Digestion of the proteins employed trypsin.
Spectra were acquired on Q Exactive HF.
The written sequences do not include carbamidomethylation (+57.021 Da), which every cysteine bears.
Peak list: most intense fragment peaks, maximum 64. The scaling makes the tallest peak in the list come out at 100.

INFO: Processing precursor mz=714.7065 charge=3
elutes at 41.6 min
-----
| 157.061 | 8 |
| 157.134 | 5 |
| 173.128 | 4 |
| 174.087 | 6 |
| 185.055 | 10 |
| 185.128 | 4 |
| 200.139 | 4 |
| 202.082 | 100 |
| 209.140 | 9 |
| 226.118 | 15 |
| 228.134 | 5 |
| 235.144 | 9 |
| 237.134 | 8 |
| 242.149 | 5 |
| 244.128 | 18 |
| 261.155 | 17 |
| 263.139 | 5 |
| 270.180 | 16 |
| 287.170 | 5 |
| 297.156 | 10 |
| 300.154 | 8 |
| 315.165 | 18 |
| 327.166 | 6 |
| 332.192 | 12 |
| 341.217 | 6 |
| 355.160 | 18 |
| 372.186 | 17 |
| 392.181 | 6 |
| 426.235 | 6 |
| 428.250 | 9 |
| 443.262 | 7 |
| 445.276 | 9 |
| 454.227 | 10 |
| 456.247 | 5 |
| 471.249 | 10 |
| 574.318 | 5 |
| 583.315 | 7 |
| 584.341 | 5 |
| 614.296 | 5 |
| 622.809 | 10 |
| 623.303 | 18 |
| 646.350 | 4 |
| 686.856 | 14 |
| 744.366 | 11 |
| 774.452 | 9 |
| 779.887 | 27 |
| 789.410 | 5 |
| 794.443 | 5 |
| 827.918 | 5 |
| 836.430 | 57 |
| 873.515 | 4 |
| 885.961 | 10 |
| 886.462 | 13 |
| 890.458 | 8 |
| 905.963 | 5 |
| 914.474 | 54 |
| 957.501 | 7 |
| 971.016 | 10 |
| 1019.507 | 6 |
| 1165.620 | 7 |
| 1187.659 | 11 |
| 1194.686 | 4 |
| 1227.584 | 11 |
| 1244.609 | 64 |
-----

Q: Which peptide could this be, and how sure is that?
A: SNIGVLADKPQETNTELANK (secure, 99%)

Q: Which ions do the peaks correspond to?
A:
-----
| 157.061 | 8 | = unknown
| 157.134 | 5 | = LA-CO internal
| 173.128 | 4 | = unknown
| 174.087 | 6 | = a2+
| 185.055 | 10 | = b2-NH3+
| 185.128 | 4 | = LA internal
| 200.139 | 4 | = NI-CO internal
| 202.082 | 100 | = b2+
| 209.140 | 9 | = unknown
| 226.118 | 15 | = PQ internal
| 228.134 | 5 | = NI internal
| 235.144 | 9 | = unknown
| 237.134 | 8 | = unknown
| 242.149 | 5 | = unknown
| 244.128 | 18 | = y2-NH3+
| 261.155 | 17 | = y2+
| 263.139 | 5 | = unknown
| 270.180 | 16 | = IGV internal
| 287.170 | 5 | = a3+
| 297.156 | 10 | = b3-H2O+
| 300.154 | 8 | = LAD internal
| 315.165 | 18 | = b3+
| 327.166 | 6 | = unknown
| 332.192 | 12 | = y3+
| 341.217 | 6 | = GVLA internal
| 355.160 | 18 | = b4-NH3+
| 372.186 | 17 | = b4+
| 392.181 | 6 | = unknown
| 426.235 | 6 | = unknown
| 428.250 | 9 | = y4-NH3+
| 443.262 | 7 | = unknown
| 445.276 | 9 | = y4+
| 454.227 | 10 | = b5-NH3+
| 456.247 | 5 | = unknown
| 471.249 | 10 | = unknown
| 574.318 | 5 | = y5+
| 583.315 | 7 | = unknown
| 584.341 | 5 | = b6+
| 614.296 | 5 | = y11-NH3++
| 622.809 | 10 | = y11++
| 623.303 | 18 | = unknown
| 646.350 | 4 | = unknown
| 686.856 | 14 | = y12++
| 744.366 | 11 | = y13++
| 774.452 | 9 | = unknown
| 779.887 | 27 | = y14++
| 789.410 | 5 | = y7+
| 794.443 | 5 | = unknown
| 827.918 | 5 | = y15-NH3++
| 836.430 | 57 | = y15++
| 873.515 | 4 | = unknown
| 885.961 | 10 | = y16++
| 886.462 | 13 | = y16++ isotope
| 890.458 | 8 | = y8+
| 905.963 | 5 | = b17++
| 914.474 | 54 | = y17++
| 957.501 | 7 | = unknown
| 971.016 | 10 | = y18++
| 1019.507 | 6 | = y9+
| 1165.620 | 7 | = unknown
| 1187.659 | 11 | = unknown
| 1194.686 | 4 | = unknown
| 1227.584 | 11 | = y11-NH3+
| 1244.609 | 64 | = y11+
-----

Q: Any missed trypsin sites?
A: None were missed.

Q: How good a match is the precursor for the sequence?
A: The calculated m/z equals 714.7061; accordingly, the error equals +0.6 ppm.

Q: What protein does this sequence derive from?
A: Macro domain-containing protein (100117741, A0A7M7HFR1), residues 90 to 109.

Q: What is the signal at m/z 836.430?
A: The peak at m/z 836.430 is y15++: the last 15 residues (LADKPQETNTELANK), charge 2+.